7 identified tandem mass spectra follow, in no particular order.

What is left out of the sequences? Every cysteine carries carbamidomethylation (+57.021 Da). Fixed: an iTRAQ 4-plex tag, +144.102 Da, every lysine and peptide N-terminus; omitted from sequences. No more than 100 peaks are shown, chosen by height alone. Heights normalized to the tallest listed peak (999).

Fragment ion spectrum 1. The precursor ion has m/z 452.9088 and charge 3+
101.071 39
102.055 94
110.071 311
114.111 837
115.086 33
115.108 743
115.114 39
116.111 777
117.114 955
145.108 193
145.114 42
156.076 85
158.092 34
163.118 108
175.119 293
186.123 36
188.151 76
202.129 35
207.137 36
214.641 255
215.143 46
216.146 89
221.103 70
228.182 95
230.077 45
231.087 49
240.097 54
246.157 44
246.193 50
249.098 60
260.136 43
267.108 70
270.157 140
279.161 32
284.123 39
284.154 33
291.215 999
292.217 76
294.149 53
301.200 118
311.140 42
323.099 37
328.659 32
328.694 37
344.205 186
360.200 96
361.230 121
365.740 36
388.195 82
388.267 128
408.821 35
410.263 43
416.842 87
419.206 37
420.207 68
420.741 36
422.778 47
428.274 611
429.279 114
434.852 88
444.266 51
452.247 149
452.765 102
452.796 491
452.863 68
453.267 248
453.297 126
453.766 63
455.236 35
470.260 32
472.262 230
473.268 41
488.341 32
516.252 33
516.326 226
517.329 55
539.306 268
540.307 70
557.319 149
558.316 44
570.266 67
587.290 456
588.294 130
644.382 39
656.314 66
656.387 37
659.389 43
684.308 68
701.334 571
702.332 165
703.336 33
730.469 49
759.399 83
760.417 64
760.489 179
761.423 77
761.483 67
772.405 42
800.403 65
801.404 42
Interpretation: AQQN(deam)NVEHK
Probability: 0.98
Chemical formula: C51[13C]6H93N17[15N]2O19; Matched intensity: 67%; Protein: Small ribosomal subunit protein eS7 (Rps7, P62082); Order not fixed by the main ion series: none
Fragment ions:
m/z 101.071: immonium Q
m/z 102.055: immonium E
m/z 110.071: immonium H
m/z 114.111: reporter
m/z 115.108: reporter
m/z 115.114: reporter
m/z 116.111: reporter
m/z 117.114: reporter
m/z 145.108: whole tag
m/z 188.151: a(1)
m/z 214.641: y(2)^2
m/z 215.143: y(2)^2 13C
m/z 216.146: b(1)
m/z 230.077: N(deam)N internal
m/z 249.098: EH-H2O internal
m/z 267.108: EH internal
m/z 270.157: y(3)-H2O^2
m/z 279.161: y(3)^2
m/z 291.215: y(1)
m/z 292.217: y(1) 13C
m/z 328.694: y(4)^2
m/z 344.205: b(2)
m/z 410.263: y(2)-H2O
m/z 428.274: y(2)
m/z 429.279: y(2) 13C
m/z 444.266: a(3)
m/z 455.236: b(3)-NH3
m/z 472.262: b(3)
m/z 473.268: b(3) 13C
m/z 539.306: y(3)-H2O
m/z 540.307: y(3)-H2O 13C
m/z 557.319: y(3)
m/z 570.266: b(4)-NH3
m/z 587.290: b(4)
m/z 588.294: b(4) 13C
m/z 656.387: y(4)
m/z 684.308: b(5)-NH3
m/z 701.334: b(5)
m/z 702.332: b(5) 13C
m/z 703.336: b(5) 13C2
m/z 772.405: a(6)
m/z 800.403: b(6)
m/z 801.404: b(6) 13C

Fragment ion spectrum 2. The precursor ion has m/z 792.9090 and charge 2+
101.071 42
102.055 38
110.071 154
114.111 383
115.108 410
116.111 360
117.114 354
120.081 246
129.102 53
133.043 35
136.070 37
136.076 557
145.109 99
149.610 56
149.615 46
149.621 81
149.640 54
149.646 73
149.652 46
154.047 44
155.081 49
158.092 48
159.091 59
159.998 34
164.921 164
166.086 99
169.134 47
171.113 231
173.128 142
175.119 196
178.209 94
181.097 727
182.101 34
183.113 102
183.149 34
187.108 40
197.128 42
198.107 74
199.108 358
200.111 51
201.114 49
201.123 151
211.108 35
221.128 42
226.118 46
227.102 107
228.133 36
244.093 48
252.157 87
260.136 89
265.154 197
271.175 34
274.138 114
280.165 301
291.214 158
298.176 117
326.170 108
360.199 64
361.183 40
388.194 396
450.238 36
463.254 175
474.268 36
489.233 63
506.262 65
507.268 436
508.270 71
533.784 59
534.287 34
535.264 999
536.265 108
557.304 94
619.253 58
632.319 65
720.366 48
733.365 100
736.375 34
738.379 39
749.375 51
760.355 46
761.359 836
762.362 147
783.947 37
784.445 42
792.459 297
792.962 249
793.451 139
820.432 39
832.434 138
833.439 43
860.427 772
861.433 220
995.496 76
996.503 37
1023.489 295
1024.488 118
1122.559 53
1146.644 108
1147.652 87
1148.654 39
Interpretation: DQFPEVYVPTVF
Probability: 0.99
Chemical formula: C74[13C]3H109N14[15N]O21; Matched intensity: 74%; Order not fixed by the main ion series: P9-T10
Fragment ions:
m/z 101.071: immonium Q
m/z 102.055: immonium E
m/z 114.111: reporter
m/z 115.108: reporter
m/z 116.111: reporter
m/z 117.114: reporter
m/z 120.081: immonium F
m/z 136.076: immonium Y
m/z 145.109: whole tag
m/z 166.086: y(1)
m/z 169.134: VP-CO internal
m/z 171.113: PT-CO internal
m/z 173.128: TV-CO internal
m/z 181.097: PT-H2O internal
m/z 182.101: PT-H2O internal 13C
m/z 183.113: TV-H2O internal
m/z 197.128: VP internal
m/z 199.108: PT internal
m/z 200.111: PT internal 13C
m/z 201.123: TV internal
m/z 227.102: PE internal
m/z 260.136: b(1)
m/z 265.154: y(2)
m/z 280.165: VPT-H2O internal
m/z 298.176: VPT internal
m/z 326.170: PEV internal
m/z 360.199: a(2)
m/z 388.194: b(2)
m/z 463.254: y(4)
m/z 489.233: PEVY internal
m/z 507.268: a(3)
m/z 508.270: a(3) 13C
m/z 535.264: b(3)
m/z 536.265: b(3) 13C
m/z 632.319: b(4)
m/z 733.365: a(5)
m/z 761.359: b(5)
m/z 762.362: b(5) 13C
m/z 832.434: a(6)
m/z 833.439: a(6) 13C
m/z 860.427: b(6)
m/z 861.433: b(6) 13C
m/z 995.496: a(7)
m/z 996.503: a(7) 13C
m/z 1023.489: b(7)
m/z 1024.488: b(7) 13C
m/z 1122.559: b(8)

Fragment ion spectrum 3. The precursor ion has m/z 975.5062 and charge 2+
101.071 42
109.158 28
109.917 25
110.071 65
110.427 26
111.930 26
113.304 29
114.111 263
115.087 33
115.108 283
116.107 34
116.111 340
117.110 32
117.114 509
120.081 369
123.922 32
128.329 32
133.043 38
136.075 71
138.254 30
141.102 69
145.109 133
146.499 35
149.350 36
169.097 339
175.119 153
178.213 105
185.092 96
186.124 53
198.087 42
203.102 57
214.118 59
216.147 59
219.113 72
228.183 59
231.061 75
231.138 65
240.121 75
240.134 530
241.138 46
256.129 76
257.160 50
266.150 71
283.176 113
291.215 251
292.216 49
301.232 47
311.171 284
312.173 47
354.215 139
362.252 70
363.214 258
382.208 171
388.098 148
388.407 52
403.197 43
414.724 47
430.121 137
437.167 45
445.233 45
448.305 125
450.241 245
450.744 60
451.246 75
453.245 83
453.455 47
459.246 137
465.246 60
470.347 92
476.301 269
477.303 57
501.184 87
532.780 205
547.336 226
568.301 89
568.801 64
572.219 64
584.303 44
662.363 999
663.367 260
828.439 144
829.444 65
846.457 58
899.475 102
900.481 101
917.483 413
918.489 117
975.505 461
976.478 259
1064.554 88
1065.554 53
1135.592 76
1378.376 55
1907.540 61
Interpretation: AFLADPSAFAAAAPAAAATT
Probability: 0.90
Chemical formula: C86[13C]3H136N21[15N]O27; Matched intensity: 61%; Protein: Large ribosomal subunit protein uL10 (Rplp0, P14869); Order not fixed by the main ion series: P6-S7, A11-T20
Fragment ions:
m/z 114.111: reporter
m/z 115.108: reporter
m/z 116.107: reporter
m/z 116.111: reporter
m/z 117.110: reporter
m/z 117.114: reporter
m/z 120.081: immonium F
m/z 145.109: whole tag
m/z 203.102: y(2)-H2O
m/z 214.118: AAA internal
m/z 216.147: b(1)
m/z 240.134: AAP internal
m/z 241.138: AAP internal 13C
m/z 256.129: PSA internal
m/z 311.171: AAAP internal
m/z 312.173: AAAP internal 13C
m/z 363.214: b(2)
m/z 382.208: PAAAA internal
m/z 403.197: PSAF internal
m/z 448.305: a(3)
m/z 476.301: b(3)
m/z 477.303: b(3) 13C
m/z 547.336: b(4)
m/z 584.303: y(7)-H2O
m/z 662.363: b(5)
m/z 663.367: b(5) 13C
m/z 828.439: b(7)-H2O
m/z 829.444: b(7)-H2O 13C
m/z 846.457: b(7)
m/z 899.475: b(8)-H2O
m/z 900.481: b(8)-H2O 13C
m/z 917.483: b(8)
m/z 918.489: b(8) 13C
m/z 975.505: p^2
m/z 1064.554: b(9)
m/z 1065.554: b(9) 13C
m/z 1135.592: b(10)

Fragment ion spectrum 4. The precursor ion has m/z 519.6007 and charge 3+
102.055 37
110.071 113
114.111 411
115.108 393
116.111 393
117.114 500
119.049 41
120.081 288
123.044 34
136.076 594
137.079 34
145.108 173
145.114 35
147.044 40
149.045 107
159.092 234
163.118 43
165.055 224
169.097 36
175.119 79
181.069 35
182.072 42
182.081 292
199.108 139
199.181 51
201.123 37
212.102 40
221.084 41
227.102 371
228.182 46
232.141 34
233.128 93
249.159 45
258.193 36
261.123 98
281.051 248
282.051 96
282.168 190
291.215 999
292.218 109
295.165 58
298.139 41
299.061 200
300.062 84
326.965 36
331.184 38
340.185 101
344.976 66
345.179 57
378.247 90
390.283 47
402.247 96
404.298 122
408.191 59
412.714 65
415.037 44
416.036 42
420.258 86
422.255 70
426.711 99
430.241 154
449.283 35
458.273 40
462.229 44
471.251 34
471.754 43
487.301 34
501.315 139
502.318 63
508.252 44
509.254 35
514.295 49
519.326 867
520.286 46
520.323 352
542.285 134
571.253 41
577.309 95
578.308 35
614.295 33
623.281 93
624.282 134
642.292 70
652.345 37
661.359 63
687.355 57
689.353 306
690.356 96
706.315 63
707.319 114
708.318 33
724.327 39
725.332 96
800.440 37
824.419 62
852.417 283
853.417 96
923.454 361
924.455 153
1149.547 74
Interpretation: HPYFYAPELLY
Probability: 0.99
Chemical formula: C76[13C]3H105N14[15N]O18; Matched intensity: 43%; Order not fixed by the main ion series: P2-Y3, P7-E8
Fragment ions:
m/z 102.055: immonium E
m/z 110.071: immonium H
m/z 114.111: reporter
m/z 115.108: reporter
m/z 116.111: reporter
m/z 117.114: reporter
m/z 120.081: immonium F
m/z 136.076: immonium Y
m/z 137.079: immonium Y 13C
m/z 145.108: whole tag
m/z 182.081: y(1)
m/z 282.168: b(1)
m/z 295.165: y(2)
m/z 298.139: APE internal
m/z 340.185: PEL internal
m/z 345.179: b(4)^2
m/z 408.191: PYF internal
m/z 426.711: b(5)^2
m/z 462.229: b(6)^2
m/z 542.285: b(3)
m/z 571.253: PYFY internal
m/z 642.292: PYFYA internal
m/z 661.359: a(4)
m/z 689.353: b(4)
m/z 690.356: b(4) 13C
m/z 824.419: a(5)
m/z 852.417: b(5)
m/z 853.417: b(5) 13C
m/z 923.454: b(6)
m/z 924.455: b(6) 13C
m/z 1149.547: b(8)

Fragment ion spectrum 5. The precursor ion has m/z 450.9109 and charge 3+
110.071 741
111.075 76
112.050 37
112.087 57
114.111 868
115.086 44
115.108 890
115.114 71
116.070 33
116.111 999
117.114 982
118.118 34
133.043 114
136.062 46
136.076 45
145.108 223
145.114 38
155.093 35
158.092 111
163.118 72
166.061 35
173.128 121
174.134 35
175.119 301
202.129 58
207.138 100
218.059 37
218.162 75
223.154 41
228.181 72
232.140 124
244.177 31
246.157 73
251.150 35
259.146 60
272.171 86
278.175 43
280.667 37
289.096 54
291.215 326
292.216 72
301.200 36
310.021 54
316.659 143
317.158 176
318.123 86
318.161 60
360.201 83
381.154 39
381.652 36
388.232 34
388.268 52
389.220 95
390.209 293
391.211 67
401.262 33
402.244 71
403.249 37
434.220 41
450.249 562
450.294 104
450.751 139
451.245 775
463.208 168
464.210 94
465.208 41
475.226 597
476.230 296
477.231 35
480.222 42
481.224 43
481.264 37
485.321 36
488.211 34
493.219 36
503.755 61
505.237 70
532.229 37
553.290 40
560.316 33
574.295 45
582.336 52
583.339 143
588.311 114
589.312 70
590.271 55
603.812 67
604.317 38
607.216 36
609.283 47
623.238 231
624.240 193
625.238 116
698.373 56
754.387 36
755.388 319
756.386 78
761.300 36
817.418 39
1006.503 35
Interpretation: TVGGDKN(deam)GGTR
Probability: 0.99
Chemical formula: C49[13C]6H95N17[15N]2O20; Matched intensity: 40%; Protein: Large ribosomal subunit protein eL6 (Rpl6, P47911); Order not fixed by the main ion series: G4-D5, G8-T10
Fragment ions:
m/z 112.087: immonium R-NH3
m/z 114.111: reporter
m/z 115.108: reporter
m/z 115.114: reporter
m/z 116.111: reporter
m/z 117.114: reporter
m/z 118.118: reporter 13C
m/z 145.108: whole tag
m/z 158.092: y(1)-NH3
m/z 175.119: y(1)
m/z 218.162: a(1)
m/z 246.157: b(1)
m/z 389.220: y(6)^2
m/z 390.209: y(4)
m/z 391.211: y(4) 13C
m/z 402.244: b(3)
m/z 403.249: b(3) 13C
m/z 481.264: b(7)^2
m/z 488.211: y(5)-NH3
m/z 503.755: y(9)^2
m/z 505.237: y(5)
m/z 553.290: y(10)^2
m/z 574.295: b(5)
m/z 1006.503: y(9)

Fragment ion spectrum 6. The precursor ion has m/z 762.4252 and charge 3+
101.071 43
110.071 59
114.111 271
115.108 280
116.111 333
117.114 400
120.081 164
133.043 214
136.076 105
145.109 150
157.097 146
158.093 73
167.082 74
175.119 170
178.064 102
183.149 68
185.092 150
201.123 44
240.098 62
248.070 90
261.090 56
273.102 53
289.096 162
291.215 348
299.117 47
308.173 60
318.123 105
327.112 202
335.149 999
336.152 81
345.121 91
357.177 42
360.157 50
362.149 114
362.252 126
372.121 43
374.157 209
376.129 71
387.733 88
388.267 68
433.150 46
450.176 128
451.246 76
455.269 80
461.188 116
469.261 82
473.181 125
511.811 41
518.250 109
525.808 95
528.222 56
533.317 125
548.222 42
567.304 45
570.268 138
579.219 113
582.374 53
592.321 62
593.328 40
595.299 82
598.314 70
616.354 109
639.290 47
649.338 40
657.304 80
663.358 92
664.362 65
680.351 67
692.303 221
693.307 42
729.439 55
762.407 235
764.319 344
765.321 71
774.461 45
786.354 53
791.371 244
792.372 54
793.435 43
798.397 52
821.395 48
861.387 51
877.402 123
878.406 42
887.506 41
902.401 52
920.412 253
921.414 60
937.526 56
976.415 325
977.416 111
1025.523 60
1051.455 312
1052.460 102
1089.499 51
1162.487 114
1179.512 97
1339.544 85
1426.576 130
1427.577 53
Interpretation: LDKEYLPIGGLAEFCK
Probability: 0.90
Chemical formula: C97[13C]9H169N22[15N]3O28S; Matched intensity: 24%; Protein: Aspartate aminotransferase, mitochondrial (Got2, P05202); Order not fixed by the main ion series: L1-E4, P7-I8, G9-L11, A12-E13
Fragment ions:
m/z 114.111: reporter
m/z 115.108: reporter
m/z 116.111: reporter
m/z 117.114: reporter
m/z 120.081: immonium F
m/z 133.043: immonium C(cam)
m/z 136.076: immonium Y
m/z 145.109: whole tag
m/z 291.215: y(1)
m/z 387.733: b(4)^2
m/z 451.246: y(2)
m/z 469.261: b(5)^2
m/z 525.808: b(6)^2
m/z 598.314: y(3)
m/z 774.461: b(4)
m/z 798.397: y(5)
m/z 937.526: b(5)
m/z 1025.523: y(8)

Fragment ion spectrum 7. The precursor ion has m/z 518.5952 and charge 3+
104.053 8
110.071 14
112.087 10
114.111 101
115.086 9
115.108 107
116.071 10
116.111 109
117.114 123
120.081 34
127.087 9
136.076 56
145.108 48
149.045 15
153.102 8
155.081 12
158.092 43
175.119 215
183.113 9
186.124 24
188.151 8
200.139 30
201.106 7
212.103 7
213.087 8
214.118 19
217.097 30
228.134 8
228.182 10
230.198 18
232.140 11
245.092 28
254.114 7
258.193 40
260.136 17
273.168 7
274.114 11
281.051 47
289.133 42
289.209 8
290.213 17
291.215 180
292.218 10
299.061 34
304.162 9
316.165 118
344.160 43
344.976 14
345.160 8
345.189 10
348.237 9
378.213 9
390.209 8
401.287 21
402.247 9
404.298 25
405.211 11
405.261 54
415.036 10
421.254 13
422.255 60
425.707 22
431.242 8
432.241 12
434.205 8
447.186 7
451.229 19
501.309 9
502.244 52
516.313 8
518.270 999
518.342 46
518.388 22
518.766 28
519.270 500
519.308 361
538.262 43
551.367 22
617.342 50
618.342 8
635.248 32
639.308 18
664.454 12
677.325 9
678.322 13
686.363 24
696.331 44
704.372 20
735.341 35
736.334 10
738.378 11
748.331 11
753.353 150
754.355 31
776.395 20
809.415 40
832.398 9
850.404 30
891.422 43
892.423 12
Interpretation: IFPDSPGGTSFER
Probability: 0.99
Chemical formula: C67[13C]3H104N17[15N]O22; Matched intensity: 30%; Protein: NADH dehydrogenase [ubiquinone] 1 beta subcomplex subunit 9 (Ndufb9, Q9CQJ8); Order not fixed by the main ion series: P3-D4
Fragment ions:
m/z 112.087: immonium R-NH3
m/z 114.111: reporter
m/z 115.108: reporter
m/z 116.111: reporter
m/z 117.114: reporter
m/z 120.081: immonium F
m/z 145.108: whole tag
m/z 158.092: y(1)-NH3
m/z 175.119: y(1)
m/z 212.103: PGG internal
m/z 230.198: a(1)
m/z 258.193: b(1)
m/z 304.162: y(2)
m/z 405.261: b(2)
m/z 425.707: y(8)^2
m/z 434.205: y(3)-NH3
m/z 447.186: FPDS internal
m/z 451.229: y(3)
m/z 538.262: y(4)
m/z 617.342: b(4)
m/z 618.342: b(4) 13C
m/z 639.308: y(5)
m/z 678.322: y(6)-H2O
m/z 686.363: b(5)-H2O
m/z 696.331: y(6)
m/z 704.372: b(5)
m/z 735.341: y(7)-H2O
m/z 753.353: y(7)
m/z 754.355: y(7) 13C
m/z 832.398: y(8)-H2O
m/z 850.404: y(8)

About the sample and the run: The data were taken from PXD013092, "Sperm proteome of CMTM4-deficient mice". The sample was sourced from Mus musculus. Cmtm4 knockout mice made by CRISPR-Cas9 show male infertility. Sperm proteins from pooled knockout and wild-type mice were compared by iTRAQ-labelled quantitative proteomics. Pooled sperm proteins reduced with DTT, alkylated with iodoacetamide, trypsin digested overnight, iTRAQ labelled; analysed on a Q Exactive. The sample: material: sperm; itraq mix: Cmtm4 knockout and wild type. For digestion, trypsin was used. Source instrument: Q Exactive.